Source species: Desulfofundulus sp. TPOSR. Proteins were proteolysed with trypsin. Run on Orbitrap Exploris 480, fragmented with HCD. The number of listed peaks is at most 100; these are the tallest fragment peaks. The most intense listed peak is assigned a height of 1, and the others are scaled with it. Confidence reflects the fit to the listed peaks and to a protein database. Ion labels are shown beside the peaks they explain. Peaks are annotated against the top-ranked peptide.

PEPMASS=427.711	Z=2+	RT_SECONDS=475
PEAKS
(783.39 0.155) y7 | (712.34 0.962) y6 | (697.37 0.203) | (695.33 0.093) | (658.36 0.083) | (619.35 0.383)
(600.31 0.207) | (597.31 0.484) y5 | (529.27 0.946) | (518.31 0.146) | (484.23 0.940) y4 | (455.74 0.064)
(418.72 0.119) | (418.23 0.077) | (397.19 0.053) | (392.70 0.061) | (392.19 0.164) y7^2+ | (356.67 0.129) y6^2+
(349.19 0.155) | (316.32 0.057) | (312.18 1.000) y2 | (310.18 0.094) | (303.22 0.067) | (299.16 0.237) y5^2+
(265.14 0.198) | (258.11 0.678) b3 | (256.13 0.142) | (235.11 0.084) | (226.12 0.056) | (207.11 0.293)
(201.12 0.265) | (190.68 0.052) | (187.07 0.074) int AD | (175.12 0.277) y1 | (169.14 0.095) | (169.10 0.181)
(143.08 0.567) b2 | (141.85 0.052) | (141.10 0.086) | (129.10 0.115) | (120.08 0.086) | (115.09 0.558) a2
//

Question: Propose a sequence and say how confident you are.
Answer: AADLGDHR
Certainty: 99%

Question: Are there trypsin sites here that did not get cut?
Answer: No.

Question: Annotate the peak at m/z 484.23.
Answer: m/z 484.23 corresponds to y4, i.e. the last 4 residues (GDHR), charge 1+.

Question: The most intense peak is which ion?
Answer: The identity of the m/z 312.18 peak is y2: the last 2 residues (HR), charge 1+.